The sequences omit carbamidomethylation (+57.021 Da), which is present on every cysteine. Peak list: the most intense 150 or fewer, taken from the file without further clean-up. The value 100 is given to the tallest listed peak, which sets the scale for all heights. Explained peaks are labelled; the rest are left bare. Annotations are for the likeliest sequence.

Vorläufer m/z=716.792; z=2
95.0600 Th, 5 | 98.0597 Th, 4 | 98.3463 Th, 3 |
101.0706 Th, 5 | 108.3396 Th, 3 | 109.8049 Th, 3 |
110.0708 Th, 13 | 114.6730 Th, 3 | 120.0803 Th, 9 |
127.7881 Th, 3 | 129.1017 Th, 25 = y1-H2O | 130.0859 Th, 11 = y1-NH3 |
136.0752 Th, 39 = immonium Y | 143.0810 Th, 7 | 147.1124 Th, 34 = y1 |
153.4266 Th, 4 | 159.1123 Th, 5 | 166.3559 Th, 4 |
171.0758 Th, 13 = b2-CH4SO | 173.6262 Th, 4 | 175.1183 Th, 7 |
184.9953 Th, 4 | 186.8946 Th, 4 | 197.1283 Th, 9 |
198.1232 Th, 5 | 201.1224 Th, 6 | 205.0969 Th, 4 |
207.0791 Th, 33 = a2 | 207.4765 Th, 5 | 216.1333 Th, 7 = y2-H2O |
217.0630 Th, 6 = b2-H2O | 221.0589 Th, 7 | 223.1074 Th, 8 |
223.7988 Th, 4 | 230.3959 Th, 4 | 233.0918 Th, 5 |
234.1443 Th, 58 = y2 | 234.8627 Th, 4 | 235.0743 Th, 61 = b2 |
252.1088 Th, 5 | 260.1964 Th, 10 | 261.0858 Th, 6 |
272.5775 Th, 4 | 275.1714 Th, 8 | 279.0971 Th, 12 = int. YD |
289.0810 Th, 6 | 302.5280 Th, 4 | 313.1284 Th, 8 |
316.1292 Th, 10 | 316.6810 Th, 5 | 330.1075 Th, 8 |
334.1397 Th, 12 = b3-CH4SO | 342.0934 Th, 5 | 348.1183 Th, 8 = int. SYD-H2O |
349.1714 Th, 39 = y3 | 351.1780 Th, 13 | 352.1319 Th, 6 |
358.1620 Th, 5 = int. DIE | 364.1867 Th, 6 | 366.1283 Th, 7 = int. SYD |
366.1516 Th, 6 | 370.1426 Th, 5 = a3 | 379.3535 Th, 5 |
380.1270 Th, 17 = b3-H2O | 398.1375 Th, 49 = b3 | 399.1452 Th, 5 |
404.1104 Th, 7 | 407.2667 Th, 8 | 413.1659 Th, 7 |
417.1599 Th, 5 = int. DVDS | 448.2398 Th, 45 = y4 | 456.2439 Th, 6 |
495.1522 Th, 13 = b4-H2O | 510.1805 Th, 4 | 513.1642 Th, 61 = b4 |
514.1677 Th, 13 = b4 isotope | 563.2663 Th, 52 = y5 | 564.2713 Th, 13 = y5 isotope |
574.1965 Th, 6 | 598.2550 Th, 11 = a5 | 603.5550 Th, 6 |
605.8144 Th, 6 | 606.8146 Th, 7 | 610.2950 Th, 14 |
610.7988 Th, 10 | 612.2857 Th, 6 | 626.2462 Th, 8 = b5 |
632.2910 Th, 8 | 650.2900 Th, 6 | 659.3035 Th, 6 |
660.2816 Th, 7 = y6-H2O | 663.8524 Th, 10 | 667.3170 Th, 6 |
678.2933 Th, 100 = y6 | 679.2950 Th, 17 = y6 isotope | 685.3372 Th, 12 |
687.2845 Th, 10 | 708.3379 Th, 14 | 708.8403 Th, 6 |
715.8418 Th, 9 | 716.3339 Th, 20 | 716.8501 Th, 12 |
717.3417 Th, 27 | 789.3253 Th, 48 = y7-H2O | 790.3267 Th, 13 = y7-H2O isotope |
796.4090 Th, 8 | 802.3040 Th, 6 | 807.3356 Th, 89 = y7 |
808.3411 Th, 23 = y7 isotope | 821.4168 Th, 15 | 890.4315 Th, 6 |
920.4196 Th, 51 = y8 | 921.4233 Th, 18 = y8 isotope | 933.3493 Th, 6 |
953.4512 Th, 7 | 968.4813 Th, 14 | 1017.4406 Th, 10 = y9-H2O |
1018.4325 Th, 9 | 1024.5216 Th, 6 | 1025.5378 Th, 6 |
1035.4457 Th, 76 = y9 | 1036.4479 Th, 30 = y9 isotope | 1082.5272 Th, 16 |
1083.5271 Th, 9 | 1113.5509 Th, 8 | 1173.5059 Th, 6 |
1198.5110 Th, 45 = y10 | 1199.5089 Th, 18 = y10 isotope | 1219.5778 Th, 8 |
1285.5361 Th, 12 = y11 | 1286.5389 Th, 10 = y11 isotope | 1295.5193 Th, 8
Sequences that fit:
#1 M[+15.9949]SYDIEN[+0.9840]DVDSK [99%]
Theoretical neutral mass: 1431.5712 Da | Explained intensity: 66% | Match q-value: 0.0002 | Stretches of unproven order: none

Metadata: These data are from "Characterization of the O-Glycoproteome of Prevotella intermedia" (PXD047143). The sample material stems from Prevotella intermedia ATCC 25611 = DSM 20706. Recorded for this sample: strain: ATCC 25611. Enzyme used for proteolysis: trypsin. These spectra were measured on Orbitrap Fusion Lumos.